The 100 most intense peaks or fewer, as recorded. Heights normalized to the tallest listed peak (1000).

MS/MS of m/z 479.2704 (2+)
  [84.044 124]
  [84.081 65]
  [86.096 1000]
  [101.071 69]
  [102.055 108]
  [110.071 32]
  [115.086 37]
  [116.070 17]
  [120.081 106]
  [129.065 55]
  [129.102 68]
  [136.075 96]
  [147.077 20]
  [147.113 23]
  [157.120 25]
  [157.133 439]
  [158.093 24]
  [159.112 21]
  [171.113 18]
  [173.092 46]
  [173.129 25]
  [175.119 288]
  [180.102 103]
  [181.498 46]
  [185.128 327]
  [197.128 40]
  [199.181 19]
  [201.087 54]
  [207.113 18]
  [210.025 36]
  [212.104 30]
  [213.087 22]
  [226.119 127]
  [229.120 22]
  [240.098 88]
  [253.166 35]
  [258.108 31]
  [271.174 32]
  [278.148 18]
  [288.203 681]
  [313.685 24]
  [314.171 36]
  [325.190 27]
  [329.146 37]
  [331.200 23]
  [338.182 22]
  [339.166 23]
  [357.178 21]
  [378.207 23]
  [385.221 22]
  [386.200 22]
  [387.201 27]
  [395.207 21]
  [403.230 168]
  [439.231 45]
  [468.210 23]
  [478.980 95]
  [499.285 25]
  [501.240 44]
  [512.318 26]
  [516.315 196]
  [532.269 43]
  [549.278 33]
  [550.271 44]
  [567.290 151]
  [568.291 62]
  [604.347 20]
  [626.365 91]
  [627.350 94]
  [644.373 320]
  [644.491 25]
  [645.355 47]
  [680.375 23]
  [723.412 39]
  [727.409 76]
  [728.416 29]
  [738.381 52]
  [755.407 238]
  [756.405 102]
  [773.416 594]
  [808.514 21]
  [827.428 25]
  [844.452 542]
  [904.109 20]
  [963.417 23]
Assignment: LAEQLDLR
Reliability: very strong, 99%
Other possibilities: none
PTMs: none
Formula: C41H72N12O14
Theoretical neutral mass: 956.5291 Da
Share of listed intensity explained: 73%
Bond coverage: 7 of 7
Protein match: Bacterial alpha-2-macroglobulin MG10 domain-containing protein (TGME49_288000, S8EWM8)
Protein's organism: Toxoplasma gondii
Neutral mass: 956.526 Da
Residues the ladder does not order: none
Labelled peaks:
86.096 imm. L/I
288.203 y2
773.416 y6
844.452 y7
157.133 a2
185.128 b2
644.373 y5
175.119 y1
755.407 y6-H2O
516.315 y4
403.230 y3
84.044 imm. E-H2O
102.055 imm. E
756.405 y6-H2O 13C
627.350 y5-NH3
626.365 y5-H2O
240.098 EQ-H2O internal
101.071 imm. Q
201.087 AE internal
173.092 AE-CO internal
329.146 AEQ internal
314.171 b3
271.174 y2-NH3
258.108 EQ internal
499.285 y4-NH3
827.428 y7-NH3
313.685 y5-H2O^2
158.093 y1-NH3
378.207 y6-H2O^2
385.221 y3-H2O
229.120 LD internal
386.200 y3-NH3
357.178 QLD internal

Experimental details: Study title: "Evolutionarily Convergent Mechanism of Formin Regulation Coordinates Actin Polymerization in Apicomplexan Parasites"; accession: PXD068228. The sample was obtained from Toxoplasma gondii ME49. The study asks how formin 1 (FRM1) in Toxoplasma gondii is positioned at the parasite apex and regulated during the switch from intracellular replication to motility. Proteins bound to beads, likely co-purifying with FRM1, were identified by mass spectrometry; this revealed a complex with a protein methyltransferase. Sample details: strain: ME49; extract: in-gel tryptic digest. Proteins were subjected to digestion with trypsin. Data were collected on Orbitrap Eclipse.